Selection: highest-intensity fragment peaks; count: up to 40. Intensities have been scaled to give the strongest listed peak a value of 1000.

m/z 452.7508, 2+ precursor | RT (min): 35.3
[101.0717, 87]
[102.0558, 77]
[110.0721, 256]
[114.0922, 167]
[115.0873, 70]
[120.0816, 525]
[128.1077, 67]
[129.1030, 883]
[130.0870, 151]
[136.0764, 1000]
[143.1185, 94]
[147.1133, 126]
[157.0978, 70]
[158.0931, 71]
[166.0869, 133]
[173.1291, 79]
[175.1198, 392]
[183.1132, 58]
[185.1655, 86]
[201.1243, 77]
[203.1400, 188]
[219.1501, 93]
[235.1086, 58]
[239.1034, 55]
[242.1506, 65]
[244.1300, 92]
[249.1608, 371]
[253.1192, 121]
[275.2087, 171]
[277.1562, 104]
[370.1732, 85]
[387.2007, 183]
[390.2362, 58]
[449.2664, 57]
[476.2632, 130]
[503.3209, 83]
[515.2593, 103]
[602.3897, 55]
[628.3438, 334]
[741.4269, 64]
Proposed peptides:
1. YITHDKK (98%)
Modifications: none
Molecular formula: C41H65N11O12
Share of listed intensity explained: 52%
Bond coverage: 5 of 6
Protein match: Maestro heat like repeat family member 8 (MROH8, A0A9L0SZ19)
Position in protein: 414-420
Organism: Equus caballus
Precursor neutral mass: 903.487 Da
Order not shown by the fragments: T3-H4
Ions assigned:
* 147.1133 = y1
* 275.2087 = y2
* 390.2362 = y3
* 628.3438 = y5
* 741.4269 = y6
* 277.1562 = b2
* 515.2593 = b4
* 129.1030 = y1-H2O
* 130.0870 = y1-NH3
* 249.1608 = a2
* 110.0721 = immonium H
* 136.0764 = immonium Y

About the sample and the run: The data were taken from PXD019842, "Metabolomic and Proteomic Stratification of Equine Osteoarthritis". The sample was sourced from Equus caballus. Proteolysis was carried out with trypsin. The measurements were made on Q Exactive.